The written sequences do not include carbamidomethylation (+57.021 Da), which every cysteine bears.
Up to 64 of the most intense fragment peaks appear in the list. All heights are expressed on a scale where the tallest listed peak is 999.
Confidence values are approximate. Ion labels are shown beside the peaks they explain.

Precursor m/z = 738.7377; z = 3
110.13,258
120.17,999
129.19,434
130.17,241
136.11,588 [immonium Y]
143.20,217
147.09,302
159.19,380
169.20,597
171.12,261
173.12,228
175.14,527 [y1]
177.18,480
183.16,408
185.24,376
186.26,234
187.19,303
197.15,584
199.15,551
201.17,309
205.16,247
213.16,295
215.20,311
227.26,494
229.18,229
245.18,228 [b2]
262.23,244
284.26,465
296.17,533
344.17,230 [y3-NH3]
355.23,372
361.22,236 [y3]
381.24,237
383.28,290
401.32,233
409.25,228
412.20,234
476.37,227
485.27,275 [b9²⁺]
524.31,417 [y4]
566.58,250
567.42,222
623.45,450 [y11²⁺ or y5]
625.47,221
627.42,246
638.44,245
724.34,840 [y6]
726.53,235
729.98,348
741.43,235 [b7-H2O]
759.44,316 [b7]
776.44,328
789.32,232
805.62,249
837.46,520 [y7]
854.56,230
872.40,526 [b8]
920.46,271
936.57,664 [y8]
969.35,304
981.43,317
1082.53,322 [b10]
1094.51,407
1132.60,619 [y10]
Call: [Formyl]-TDSIEKGLPIPVVITVYADR - moderate, 80%

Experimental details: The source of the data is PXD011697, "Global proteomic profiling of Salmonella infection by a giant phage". organism=Salmonella phage SPN3US. Sample details: material: cells; medium: M9CA medium with glucose. Protein digestion was performed with trypsin. Acquisition was done on Orbitrap Fusion Lumos. The fragment scans are low resolution (about ±0.5 m/z).